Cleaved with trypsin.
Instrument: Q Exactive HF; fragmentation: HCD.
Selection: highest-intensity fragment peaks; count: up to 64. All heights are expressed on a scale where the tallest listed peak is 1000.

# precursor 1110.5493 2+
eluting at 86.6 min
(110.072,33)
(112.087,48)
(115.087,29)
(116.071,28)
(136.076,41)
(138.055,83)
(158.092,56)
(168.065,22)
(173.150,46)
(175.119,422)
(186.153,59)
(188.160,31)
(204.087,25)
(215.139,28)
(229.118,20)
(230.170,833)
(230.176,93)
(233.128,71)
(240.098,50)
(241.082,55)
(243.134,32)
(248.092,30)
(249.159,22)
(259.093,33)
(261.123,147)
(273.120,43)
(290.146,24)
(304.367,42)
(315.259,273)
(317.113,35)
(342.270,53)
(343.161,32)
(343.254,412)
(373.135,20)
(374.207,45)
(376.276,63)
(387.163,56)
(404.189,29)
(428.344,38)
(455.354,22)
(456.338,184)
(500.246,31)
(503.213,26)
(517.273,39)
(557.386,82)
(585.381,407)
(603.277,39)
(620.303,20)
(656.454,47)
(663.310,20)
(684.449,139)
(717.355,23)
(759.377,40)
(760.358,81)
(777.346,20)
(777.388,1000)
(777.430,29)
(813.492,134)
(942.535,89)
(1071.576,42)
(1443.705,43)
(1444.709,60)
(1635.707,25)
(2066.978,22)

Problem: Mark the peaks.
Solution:
* 112.087 = immonium R-NH3
* 136.076 = immonium Y
* 158.092 = y1-NH3
* 175.119 = y1
* 215.139 = int. IE-CO
* 229.118 = int. EV
* 230.170 = tag ion
* 233.128 = int. PY-CO
* 241.082 = int. EE-H2O
* 243.134 = int. IE
* 259.093 = int. EE
* 261.123 = int. PY
* 273.120 = y2-NH3
* 290.146 = y2
* 315.259 = a1
* 343.161 = int. LND
* 343.254 = b1
* 373.135 = int. QED
* 374.207 = int. PYL
* 387.163 = y3-NH3
* 404.189 = y3
* 428.344 = a2
* 456.338 = b2
* 500.246 = y4-NH3
* 517.273 = y4
* 557.386 = a3
* 585.381 = b3
* 603.277 = int. PYLND
* 656.454 = a4
* 663.310 = y5-NH3
* 684.449 = b4
* 759.377 = y6-H2O
* 760.358 = y6-NH3
* 777.388 = y6
* 813.492 = b5
* 942.535 = b6
* 1071.576 = b7
* 1443.705 = b10
* 1444.709 = b10 iso1
* 1635.707 = y13

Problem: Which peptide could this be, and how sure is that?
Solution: [TMT6plex]-IIEVEEEQEDPYLNDR
ID confidence: 99%
Other possibilities: none in contention

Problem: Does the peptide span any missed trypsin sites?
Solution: Zero.

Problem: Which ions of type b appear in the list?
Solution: b1, b2, b3, b4, b5, b6, b7 and b10.

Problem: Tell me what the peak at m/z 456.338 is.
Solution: Ion: b2. m/z: 456.338. Corresponds to the first 2 residues (II), charge 1+.